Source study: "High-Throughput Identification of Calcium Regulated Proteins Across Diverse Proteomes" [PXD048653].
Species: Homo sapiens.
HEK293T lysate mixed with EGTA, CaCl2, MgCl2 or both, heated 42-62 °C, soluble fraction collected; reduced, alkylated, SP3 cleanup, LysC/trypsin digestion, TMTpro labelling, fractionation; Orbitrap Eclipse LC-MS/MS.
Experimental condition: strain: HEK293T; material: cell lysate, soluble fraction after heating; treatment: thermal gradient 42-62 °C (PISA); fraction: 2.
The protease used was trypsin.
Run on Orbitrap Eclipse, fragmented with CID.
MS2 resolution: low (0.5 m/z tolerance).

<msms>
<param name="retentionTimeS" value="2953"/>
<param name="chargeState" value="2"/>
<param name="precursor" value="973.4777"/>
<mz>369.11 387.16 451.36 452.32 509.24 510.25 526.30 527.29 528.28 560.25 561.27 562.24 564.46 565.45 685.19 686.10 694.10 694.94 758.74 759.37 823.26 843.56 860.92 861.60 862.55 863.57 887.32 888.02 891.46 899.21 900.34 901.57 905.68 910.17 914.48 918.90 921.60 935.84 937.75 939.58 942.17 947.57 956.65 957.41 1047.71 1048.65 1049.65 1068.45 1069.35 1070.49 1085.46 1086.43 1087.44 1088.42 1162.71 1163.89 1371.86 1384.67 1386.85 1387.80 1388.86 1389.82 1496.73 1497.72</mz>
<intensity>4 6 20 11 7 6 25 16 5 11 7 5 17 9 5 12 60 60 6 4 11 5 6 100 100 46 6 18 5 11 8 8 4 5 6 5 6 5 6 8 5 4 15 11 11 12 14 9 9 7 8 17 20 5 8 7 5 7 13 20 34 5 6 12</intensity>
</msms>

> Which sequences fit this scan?
[Acetyl]-MEQEPQNGEPAEIK[TMTpro]
ID confidence: 0.99

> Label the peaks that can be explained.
{"451.36": "y1", "560.25": "b4", "564.46": "y2", "694.10": "y10^2", "843.56": "y5-H2O", "861.60": "y5", "1047.71": "y7", "1068.45": "b9-NH3", "1085.46": "b9", "1386.85": "y10"}

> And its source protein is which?
Spartin (SPART, Q8N0X7), residues 1 to 14.